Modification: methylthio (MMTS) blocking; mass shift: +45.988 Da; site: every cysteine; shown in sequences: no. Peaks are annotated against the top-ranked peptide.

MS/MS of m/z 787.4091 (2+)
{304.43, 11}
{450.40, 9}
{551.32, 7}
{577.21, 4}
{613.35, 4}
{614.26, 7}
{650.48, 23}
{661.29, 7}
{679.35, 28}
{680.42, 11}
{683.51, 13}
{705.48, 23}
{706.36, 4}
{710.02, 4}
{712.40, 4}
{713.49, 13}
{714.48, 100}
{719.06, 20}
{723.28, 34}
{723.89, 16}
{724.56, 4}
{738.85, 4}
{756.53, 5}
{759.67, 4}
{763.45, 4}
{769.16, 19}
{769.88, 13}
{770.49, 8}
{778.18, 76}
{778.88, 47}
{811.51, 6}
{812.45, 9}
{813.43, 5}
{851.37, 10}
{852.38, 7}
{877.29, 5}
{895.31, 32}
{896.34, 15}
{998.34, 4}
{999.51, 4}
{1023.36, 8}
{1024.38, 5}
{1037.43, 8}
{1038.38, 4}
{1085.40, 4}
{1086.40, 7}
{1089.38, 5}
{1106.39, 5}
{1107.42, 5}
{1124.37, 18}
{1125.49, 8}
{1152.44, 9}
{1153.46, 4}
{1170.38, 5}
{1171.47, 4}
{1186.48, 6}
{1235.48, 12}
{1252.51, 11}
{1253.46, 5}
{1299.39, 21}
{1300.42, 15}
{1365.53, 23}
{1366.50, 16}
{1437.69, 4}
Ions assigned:
| m/z | ion |
|---|---|
| 551.32 | y4 |
| 650.48 | b11^2+ |
| 661.29 | y5-18 |
| 679.35 | y5 |
| 680.42 | y5 iso1 |
| 683.51 | y11^2+ |
| 714.48 | b12^2+ |
| 719.06 | y12^2+ |
| 723.28 | b6 |
| 778.18 | precursor-18^2+ |
| 851.37 | y7 |
| 852.38 | y7 iso1 |
| 877.29 | b8-18 |
| 895.31 | b8 |
| 896.34 | b8 iso1 |
| 1023.36 | b9 |
| 1024.38 | b9 iso1 |
| 1037.43 | y8 |
| 1038.38 | y8 iso1 |
| 1106.39 | y9-18 |
| 1124.37 | y9 |
| 1125.49 | y9 iso1 |
| 1152.44 | b10-18 |
| 1170.38 | b10 |
| 1171.47 | b10 iso1 |
| 1235.48 | y10-17 |
| 1252.51 | y10 |
| 1253.46 | y10 iso1 |
| 1299.39 | b11 |
| 1300.42 | b11 iso1 |
| 1365.53 | y11 |
| 1366.50 | y11 iso1 |
Peptide matches:
1) HALQSWGDKFEKK	99%
Formula: C72H108N20O20; Error: -0.8 ppm; Explained intensity: 67%; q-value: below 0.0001; Protein's organism: Bemisia tabaci; Measured neutral mass: 1572.804 Da

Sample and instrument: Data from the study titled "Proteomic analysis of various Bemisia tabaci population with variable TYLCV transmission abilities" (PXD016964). The sample was prepared from Bemisia tabaci. Proteolysis: trypsin. The instrument in this experiment was LTQ Orbitrap Velos. Low-resolution MS/MS; allow 0.5 m/z on fragment masses.